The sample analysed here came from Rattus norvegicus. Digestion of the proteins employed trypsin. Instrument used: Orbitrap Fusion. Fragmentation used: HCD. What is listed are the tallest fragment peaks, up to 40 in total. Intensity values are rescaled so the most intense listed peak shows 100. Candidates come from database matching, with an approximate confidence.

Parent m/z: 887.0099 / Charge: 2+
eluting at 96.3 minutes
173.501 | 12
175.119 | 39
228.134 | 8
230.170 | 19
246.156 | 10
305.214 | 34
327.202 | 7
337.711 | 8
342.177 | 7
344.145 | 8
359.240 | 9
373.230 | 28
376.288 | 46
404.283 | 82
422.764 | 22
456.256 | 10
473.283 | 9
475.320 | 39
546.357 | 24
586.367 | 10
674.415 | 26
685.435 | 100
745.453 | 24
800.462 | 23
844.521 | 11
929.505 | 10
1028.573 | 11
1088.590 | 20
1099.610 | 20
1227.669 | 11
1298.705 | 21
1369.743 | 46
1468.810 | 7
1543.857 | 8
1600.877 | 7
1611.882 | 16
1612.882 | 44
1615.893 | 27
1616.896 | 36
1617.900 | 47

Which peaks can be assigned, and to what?
175.119 = y(1)+ | 246.156 = y(2)+ | 359.240 = y(3)+ | 473.283 = y(4)+ | 586.367 = y(5)+ | 685.435 = y(6)+ | 800.462 = y(7)+ | 929.505 = y(8)+ | 1028.573 = y(9)+ | 1099.610 = y(10)+ | 1227.669 = y(11)+ | 1298.705 = y(12)+ | 1369.743 = y(13)+ | 404.283 = b(1)+ | 475.320 = b(2)+ | 546.357 = b(3)+ | 674.415 = b(4)+ | 745.453 = b(5)+ | 844.521 = b(6)+ | 1088.590 = b(8)+ | 456.256 = y(4)-NH3+ | 376.288 = a(1)+ | 228.134 = int. LN | 327.202 = int. VLN | 342.177 = int. AAQA | 344.145 = int. VED | 305.214 = cleaved tag

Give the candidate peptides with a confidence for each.
(tmtpro)-VAAQAVEDVLNIAR
Conf.: very high, 99%

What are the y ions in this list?
y1, y2, y3, y4, y5, y6, y7, y8, y9, y10, y11, y12 and y13.

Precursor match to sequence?
The theoretical m/z is 887.0131, which gives an error of -3.6 ppm.